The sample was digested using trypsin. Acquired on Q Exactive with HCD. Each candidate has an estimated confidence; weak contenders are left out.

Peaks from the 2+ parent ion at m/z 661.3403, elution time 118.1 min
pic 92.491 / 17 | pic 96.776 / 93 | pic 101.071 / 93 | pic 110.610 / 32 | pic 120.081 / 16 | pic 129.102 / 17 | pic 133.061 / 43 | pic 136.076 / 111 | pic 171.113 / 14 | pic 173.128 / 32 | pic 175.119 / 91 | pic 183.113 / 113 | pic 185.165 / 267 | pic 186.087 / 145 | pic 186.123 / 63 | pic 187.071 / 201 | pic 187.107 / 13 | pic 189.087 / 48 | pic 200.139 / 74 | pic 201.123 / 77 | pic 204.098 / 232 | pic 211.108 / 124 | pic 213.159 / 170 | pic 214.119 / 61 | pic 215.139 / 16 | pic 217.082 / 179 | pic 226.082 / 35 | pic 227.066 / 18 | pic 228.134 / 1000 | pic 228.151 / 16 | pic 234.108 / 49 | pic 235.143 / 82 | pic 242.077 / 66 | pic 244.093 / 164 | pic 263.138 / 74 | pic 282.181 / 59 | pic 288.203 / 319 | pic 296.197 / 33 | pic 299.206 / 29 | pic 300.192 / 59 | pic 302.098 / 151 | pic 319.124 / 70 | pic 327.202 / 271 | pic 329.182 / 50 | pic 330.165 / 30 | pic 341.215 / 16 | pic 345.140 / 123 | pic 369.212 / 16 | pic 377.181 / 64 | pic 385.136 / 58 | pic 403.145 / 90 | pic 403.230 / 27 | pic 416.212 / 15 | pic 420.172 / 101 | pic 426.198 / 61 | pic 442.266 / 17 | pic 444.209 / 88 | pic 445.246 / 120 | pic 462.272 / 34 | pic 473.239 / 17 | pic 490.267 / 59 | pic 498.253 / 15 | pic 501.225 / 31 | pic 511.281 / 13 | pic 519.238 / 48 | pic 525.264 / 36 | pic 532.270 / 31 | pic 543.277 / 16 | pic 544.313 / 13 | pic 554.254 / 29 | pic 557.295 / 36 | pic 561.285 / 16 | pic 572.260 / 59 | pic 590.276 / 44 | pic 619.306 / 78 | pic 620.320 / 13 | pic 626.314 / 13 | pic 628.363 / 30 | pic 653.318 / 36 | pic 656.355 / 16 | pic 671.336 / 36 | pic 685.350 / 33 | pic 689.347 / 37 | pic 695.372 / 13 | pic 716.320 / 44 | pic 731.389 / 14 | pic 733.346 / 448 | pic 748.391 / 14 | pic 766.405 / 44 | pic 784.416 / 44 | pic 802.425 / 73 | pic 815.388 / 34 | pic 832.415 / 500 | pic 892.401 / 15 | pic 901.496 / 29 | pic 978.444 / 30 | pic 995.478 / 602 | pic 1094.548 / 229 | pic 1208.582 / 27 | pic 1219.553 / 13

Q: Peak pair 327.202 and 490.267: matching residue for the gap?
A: A residue mass of 163.063, that of tyrosine (Y), matches the observed gap of 163.065.

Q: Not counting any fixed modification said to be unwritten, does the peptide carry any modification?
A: No, there is none to report.

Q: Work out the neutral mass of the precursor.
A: Neutral mass: 1320.666 Da; formula: (m/z − 1.00728) × 2.

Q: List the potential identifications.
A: LNVYVNSEDIR (0.99)

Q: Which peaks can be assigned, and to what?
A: 136.076: imm. Y, 175.119: y1, 186.123: internal NV-CO, 189.087: internal SE-CO, 200.139: a2, 211.108: b2-NH3, 214.119: internal NV, 217.082: internal SE, 228.134: b2, 235.143: internal VY-CO, 263.138: internal VY, 288.203: y2, 299.206: a3, 327.202: b3, 377.181: internal NVY, 403.230: y3, 462.272: a4, 473.239: b4-NH3, 490.267: b4, 532.270: y4, 619.306: y5, 716.320: y6-NH3, 733.346: y6, 815.388: y7-NH3, 832.415: y7, 978.444: y8-NH3, 995.478: y8, 1094.548: y9, 1208.582: y10

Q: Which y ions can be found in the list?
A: y1, y2, y3, y4, y5, y6, y7, y8, y9 and y10.

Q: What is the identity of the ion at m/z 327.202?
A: Peak m/z 327.202 -> b3: the first 3 residues (LNV), charge 1+.